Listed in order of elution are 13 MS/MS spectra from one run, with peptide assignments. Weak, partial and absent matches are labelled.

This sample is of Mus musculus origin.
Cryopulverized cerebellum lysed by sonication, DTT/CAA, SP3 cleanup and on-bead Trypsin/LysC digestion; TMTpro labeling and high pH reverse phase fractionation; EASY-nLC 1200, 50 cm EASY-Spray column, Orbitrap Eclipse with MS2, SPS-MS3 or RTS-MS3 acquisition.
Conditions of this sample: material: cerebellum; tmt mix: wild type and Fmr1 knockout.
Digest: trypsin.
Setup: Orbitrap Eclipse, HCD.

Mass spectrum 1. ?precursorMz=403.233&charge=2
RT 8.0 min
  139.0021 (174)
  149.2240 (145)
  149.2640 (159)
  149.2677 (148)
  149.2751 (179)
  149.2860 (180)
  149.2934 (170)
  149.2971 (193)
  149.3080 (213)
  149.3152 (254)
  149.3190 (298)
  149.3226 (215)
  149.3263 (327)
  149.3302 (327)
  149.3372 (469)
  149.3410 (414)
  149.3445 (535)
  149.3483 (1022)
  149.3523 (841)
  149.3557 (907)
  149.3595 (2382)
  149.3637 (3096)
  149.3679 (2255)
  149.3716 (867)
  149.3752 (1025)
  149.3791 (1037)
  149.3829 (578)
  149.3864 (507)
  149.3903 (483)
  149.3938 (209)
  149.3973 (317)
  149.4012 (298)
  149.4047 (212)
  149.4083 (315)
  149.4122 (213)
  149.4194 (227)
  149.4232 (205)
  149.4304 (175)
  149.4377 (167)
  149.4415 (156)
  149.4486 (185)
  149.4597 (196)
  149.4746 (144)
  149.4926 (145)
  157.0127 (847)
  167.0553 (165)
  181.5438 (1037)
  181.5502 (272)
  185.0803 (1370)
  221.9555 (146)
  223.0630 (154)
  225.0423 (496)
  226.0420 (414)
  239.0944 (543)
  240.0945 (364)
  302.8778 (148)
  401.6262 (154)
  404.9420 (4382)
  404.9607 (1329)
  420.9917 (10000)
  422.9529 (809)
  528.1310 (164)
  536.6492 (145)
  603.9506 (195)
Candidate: no peptide assigned

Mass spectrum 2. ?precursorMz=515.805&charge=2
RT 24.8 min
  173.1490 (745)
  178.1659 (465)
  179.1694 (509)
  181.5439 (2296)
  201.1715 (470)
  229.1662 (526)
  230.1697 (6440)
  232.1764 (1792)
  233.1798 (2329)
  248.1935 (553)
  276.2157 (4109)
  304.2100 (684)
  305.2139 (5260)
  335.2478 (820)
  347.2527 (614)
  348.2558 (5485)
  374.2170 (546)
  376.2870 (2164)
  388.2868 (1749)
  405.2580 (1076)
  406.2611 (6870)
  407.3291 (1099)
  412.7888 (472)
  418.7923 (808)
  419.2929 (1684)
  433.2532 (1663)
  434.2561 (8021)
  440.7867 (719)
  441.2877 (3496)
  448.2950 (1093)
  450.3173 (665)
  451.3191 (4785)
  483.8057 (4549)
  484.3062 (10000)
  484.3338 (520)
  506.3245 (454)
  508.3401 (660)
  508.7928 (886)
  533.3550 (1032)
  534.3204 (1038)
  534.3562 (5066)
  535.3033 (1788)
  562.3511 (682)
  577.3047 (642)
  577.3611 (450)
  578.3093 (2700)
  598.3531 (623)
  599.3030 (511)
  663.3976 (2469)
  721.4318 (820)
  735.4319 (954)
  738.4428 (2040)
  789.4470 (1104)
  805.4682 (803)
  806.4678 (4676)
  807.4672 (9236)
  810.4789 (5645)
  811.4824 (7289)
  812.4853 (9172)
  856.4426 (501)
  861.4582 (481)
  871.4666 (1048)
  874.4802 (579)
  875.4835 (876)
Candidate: no reliable match

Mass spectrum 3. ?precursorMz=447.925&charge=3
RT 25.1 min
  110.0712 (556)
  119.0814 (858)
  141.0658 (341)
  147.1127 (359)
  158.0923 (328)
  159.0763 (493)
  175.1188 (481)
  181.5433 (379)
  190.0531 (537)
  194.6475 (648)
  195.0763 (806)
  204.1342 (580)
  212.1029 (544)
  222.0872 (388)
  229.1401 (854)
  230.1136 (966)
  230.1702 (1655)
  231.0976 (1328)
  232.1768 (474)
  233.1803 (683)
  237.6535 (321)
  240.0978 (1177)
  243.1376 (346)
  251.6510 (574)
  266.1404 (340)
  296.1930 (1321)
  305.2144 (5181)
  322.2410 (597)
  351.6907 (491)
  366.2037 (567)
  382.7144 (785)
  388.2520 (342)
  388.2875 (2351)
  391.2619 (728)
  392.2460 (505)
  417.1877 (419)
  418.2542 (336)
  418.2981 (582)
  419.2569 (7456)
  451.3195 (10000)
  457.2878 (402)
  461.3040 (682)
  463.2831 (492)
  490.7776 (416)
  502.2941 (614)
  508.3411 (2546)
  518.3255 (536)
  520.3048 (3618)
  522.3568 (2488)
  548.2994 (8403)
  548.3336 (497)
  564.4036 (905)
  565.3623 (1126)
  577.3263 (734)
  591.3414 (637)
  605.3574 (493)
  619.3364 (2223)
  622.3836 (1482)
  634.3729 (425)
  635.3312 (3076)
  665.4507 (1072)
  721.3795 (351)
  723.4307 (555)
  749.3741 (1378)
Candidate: [TMTpro]-NTDNAAK[TMTpro]
How sure: good, 90%
Competing matches: none in contention
PTMs: a TMTpro tag on the N-terminus and a TMTpro tag on K7
Share of listed intensity explained: 42%
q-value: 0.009
Protein: RNA transcription, translation and transport factor protein (RTRAF, Q9CQE8)
Position in protein: 109-115
Order not shown by the fragments: none
Matched peaks:
* 451.3195 = y1
* 522.3568 = y2
* 419.2569 = b1
* 520.3048 = b2
* 635.3312 = b3
* 749.3741 = b4
* 502.2941 = b2-H2O
* 391.2619 = a1
* 721.3795 = a4
* 305.2144 = tag ion

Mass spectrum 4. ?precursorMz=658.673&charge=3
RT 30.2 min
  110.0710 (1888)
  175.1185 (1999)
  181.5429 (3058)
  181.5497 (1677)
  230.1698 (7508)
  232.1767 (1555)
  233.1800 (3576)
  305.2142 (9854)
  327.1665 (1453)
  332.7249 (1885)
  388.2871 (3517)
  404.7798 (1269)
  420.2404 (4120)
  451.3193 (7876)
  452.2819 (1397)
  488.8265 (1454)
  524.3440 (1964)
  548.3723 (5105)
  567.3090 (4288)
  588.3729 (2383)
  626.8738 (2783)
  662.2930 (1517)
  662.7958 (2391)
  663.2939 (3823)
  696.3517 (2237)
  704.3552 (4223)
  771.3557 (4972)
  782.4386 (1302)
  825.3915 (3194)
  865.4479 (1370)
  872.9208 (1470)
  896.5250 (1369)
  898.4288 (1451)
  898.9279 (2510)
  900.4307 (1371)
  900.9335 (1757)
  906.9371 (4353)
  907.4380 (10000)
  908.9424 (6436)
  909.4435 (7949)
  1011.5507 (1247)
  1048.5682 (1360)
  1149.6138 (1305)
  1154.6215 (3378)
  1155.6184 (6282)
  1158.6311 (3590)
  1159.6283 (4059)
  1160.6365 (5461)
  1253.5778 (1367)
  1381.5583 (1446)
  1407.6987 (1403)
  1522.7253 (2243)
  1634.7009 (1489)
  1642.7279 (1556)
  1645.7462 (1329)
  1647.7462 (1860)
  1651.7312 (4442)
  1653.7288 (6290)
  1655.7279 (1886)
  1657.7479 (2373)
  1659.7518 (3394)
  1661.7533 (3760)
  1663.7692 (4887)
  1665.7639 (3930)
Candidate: no confident match

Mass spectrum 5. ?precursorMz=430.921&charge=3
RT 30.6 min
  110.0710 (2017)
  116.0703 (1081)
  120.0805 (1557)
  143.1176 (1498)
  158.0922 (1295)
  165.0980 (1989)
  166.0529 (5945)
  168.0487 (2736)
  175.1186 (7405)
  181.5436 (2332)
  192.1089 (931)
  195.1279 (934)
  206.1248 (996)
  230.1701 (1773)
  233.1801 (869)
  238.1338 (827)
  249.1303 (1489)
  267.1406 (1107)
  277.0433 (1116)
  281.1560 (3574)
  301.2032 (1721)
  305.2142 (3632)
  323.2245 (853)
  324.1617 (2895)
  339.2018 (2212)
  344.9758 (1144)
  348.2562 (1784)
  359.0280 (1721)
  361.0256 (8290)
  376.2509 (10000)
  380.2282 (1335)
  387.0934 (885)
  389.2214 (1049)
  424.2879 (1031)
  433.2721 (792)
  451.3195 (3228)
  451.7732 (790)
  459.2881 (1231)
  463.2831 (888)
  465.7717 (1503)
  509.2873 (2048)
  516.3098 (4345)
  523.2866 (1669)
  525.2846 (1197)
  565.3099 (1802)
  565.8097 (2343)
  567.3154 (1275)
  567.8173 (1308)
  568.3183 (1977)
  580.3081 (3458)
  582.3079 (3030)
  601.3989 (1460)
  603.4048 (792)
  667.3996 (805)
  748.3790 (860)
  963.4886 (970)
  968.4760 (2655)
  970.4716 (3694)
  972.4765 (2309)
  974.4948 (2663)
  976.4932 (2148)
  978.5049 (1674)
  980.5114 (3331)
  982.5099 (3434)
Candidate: not identified

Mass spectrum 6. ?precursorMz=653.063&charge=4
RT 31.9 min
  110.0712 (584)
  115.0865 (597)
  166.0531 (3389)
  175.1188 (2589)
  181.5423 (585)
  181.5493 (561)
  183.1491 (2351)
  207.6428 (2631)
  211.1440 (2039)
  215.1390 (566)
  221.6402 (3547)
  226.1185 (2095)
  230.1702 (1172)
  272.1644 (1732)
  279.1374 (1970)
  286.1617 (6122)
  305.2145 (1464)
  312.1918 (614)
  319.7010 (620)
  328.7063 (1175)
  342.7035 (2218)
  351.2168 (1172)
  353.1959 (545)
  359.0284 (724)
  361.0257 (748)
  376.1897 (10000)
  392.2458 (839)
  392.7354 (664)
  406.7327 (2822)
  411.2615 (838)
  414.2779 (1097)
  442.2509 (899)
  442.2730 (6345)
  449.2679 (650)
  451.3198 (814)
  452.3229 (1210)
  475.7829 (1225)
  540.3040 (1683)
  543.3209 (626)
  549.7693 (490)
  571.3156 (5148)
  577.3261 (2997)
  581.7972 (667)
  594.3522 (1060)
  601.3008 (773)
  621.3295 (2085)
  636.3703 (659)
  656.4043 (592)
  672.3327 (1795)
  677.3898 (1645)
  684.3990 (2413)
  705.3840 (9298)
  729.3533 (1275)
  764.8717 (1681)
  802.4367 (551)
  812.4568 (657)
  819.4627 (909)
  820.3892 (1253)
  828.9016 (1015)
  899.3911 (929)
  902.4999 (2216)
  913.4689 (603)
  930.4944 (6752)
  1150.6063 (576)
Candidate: unassigned

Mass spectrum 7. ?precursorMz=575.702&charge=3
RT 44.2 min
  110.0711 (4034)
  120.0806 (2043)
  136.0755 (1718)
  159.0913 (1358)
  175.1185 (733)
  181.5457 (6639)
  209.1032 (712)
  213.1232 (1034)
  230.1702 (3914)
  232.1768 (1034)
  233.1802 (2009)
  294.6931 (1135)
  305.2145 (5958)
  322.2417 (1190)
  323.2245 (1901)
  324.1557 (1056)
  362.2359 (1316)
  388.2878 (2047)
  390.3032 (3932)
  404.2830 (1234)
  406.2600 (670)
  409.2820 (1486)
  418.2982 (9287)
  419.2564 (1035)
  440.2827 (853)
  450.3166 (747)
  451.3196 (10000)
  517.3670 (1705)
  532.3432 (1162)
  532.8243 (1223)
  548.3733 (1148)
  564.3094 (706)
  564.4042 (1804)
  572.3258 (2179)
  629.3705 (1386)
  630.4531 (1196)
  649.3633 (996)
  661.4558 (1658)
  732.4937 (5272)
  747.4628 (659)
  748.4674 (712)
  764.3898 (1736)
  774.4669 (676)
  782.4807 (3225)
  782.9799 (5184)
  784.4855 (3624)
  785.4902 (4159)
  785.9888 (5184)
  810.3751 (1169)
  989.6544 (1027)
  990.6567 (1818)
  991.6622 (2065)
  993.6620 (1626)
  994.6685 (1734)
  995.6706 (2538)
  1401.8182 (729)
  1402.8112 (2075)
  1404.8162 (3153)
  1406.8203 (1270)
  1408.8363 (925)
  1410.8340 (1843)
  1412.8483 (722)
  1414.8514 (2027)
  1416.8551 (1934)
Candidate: [TMTpro]-LVLYDRPLK[TMTpro]
How sure: good, 95%
Competing matches: none in contention
PTMs: a TMTpro tag on the N-terminus and a TMTpro tag on K9
Share of listed intensity explained: 28%
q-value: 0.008
Protein: RNA-binding protein 15 (Rbm15, Q0VBL3)
Position in protein: 237-245
Order not shown by the fragments: Y4-D5
Matched peaks:
* 451.3196 = y1
* 564.4042 = y2
* 661.4558 = y3
* 409.2820 = y4++
* 418.2982 = b1
* 517.3670 = b2
* 630.4531 = b3
* 532.8243 = b6++
* 390.3032 = a1
* 136.0755 = immonium Y
* 305.2145 = tag ion

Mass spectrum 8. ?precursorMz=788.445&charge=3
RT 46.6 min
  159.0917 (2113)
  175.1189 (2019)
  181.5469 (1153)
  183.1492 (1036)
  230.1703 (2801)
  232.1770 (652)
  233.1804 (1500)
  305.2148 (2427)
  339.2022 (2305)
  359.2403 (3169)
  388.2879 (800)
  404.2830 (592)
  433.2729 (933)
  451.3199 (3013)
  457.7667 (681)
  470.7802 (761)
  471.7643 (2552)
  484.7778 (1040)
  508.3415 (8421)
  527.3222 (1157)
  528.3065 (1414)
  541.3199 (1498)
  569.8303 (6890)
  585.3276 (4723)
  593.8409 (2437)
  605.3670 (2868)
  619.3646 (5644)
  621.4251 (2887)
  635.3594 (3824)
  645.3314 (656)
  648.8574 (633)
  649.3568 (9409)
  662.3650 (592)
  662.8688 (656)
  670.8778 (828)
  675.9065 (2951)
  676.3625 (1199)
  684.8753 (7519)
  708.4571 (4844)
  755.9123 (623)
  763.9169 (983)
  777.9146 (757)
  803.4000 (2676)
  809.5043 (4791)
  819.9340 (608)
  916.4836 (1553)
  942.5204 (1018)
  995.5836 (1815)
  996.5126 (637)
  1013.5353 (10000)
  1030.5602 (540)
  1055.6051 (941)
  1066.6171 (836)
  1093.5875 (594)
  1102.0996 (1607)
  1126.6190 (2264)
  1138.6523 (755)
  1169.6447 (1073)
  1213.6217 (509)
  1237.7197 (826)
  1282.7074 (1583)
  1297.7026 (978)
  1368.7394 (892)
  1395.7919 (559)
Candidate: unassigned

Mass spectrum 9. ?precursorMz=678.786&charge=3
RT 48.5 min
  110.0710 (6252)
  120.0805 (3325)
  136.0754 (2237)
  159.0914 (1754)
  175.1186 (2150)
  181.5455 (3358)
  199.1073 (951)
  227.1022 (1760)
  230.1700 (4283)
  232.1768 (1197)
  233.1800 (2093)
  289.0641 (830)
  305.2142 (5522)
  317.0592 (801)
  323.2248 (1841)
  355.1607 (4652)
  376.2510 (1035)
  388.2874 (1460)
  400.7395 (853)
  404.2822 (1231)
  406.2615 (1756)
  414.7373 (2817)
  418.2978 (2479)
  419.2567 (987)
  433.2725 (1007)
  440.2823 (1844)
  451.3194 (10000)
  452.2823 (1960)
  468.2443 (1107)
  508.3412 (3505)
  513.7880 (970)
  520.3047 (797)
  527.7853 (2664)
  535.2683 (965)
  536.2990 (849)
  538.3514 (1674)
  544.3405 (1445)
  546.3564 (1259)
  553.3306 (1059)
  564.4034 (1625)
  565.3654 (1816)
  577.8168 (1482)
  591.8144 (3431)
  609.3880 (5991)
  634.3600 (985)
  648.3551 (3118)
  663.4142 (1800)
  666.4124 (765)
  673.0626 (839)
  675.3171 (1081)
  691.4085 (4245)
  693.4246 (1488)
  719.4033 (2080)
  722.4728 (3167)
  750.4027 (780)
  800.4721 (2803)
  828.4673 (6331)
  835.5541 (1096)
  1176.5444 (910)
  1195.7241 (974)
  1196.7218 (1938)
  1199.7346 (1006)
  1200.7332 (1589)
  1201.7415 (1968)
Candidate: no confident match

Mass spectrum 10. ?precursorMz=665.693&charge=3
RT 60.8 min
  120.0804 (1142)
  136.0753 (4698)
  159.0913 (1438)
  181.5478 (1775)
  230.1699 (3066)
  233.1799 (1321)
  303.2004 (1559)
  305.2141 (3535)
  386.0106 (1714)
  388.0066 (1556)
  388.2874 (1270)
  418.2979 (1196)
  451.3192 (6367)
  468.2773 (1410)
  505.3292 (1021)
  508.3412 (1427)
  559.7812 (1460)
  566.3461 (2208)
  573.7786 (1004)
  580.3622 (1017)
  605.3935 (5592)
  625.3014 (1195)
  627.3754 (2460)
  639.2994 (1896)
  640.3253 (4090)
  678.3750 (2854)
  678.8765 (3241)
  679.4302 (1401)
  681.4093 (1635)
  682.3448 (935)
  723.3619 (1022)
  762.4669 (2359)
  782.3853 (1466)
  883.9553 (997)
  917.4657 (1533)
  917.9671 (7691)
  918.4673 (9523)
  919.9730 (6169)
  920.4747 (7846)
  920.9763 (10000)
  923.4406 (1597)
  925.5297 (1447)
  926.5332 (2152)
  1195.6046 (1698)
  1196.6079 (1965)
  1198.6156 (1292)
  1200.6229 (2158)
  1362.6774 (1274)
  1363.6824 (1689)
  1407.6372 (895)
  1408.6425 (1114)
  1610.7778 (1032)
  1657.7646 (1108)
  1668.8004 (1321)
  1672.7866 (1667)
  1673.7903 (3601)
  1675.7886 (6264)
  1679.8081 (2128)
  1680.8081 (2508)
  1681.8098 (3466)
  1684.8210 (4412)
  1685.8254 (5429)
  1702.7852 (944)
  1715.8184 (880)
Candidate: none found

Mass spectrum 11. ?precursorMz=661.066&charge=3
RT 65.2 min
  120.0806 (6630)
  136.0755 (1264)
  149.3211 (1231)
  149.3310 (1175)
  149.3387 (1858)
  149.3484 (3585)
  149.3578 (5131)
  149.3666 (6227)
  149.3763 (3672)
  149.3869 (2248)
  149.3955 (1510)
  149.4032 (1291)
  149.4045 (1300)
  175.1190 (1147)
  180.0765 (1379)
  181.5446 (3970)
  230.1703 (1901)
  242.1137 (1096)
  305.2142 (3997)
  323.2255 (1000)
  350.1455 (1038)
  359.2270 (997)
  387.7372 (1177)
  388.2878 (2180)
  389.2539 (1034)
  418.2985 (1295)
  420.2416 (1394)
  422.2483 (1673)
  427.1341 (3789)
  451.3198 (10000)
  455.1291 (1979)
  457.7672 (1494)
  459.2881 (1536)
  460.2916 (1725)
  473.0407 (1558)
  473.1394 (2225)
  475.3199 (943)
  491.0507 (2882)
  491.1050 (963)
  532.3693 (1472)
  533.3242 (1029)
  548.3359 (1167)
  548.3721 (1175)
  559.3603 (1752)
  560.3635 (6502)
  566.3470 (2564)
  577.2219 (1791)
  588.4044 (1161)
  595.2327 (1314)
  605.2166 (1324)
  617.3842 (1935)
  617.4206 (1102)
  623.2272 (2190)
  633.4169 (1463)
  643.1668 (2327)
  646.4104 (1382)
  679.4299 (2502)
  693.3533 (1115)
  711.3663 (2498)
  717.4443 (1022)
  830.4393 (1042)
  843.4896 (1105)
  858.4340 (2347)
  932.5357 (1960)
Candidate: [TMTpro]-IDLAGSALSGILDK[TMTpro]
How sure: good, 95%
Competing matches: none in contention
PTMs: a TMTpro tag on the N-terminus and a TMTpro tag on K14
Share of listed intensity explained: 20%
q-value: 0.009
Protein: SH3 domain-containing kinase-binding protein 1 (Sh3kbp1, Q8R550)
Position in protein: 483-496
Order not shown by the fragments: G5-A7, L8-I11
Matched peaks:
* 451.3198 = y1
* 566.3470 = y2
* 679.4299 = y3
* 418.2985 = b1
* 533.3242 = b2
* 646.4104 = b3
* 717.4443 = b4
* 932.5357 = b7
* 548.3359 = y2-H2O
* 843.4896 = b6-H2O
* 305.2142 = tag ion

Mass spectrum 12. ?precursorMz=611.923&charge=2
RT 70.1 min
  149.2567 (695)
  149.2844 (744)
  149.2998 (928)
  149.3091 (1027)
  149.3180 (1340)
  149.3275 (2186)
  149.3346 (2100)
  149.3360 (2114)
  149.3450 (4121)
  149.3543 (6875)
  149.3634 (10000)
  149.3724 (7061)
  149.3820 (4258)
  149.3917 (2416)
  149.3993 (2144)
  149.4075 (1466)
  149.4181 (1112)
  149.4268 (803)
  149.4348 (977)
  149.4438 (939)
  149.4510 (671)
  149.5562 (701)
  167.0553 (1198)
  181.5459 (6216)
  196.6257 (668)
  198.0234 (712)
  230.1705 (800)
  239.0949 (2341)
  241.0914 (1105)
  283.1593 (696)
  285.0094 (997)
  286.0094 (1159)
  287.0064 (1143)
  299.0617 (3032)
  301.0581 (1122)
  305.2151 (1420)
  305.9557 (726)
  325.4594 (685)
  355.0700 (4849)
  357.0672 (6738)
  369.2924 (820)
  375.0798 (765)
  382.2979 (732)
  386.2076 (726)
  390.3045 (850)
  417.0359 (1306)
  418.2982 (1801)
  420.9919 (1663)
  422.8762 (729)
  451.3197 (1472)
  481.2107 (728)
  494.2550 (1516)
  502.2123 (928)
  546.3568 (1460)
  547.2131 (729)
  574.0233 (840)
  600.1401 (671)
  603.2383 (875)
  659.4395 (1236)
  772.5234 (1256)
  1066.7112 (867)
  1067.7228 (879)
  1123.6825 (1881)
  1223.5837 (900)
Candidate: unidentified

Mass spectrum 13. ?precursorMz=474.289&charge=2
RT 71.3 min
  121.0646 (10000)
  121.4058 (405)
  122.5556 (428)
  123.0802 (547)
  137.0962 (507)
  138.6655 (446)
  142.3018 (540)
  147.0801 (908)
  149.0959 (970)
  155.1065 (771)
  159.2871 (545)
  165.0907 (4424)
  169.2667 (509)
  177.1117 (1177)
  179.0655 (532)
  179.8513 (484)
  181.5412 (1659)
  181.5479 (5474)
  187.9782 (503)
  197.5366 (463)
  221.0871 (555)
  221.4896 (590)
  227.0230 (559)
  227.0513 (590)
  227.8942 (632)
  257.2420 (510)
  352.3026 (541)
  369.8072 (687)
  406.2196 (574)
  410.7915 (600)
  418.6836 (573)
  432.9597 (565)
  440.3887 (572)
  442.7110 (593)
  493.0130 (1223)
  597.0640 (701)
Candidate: unknown